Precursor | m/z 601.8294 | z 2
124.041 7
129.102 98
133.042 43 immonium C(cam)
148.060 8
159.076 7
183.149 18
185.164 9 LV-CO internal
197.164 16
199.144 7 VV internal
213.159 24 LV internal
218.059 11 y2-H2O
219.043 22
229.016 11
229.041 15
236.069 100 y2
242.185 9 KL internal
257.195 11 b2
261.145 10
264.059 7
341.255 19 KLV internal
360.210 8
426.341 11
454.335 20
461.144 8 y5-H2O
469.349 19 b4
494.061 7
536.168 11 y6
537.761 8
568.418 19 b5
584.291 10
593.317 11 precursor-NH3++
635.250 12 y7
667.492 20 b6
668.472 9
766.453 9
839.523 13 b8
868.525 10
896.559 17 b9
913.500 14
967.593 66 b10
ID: KKLVVVGDGAC[Carbamidomethyl]G
Certainty: very high, 99%
Lower-ranked matches: none
Modified residues: carbamidomethylation on C11
Precursor error: -3.9 ppm
Protein match: Rho-related GTP-binding protein RhoB (RHOB, P62745)
Position in protein: 6-17
Protein's organism: Homo sapiens
Observed mass: 1201.644 Da
Residues whose order the peaks leave open: L3-V4, G7-D8, C11-G12

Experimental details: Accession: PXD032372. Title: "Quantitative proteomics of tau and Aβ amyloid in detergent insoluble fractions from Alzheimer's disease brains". The sample under study is from Homo sapiens. Cleaved with Lys-N. Instrument = Orbitrap Eclipse; fragmentation = HCD.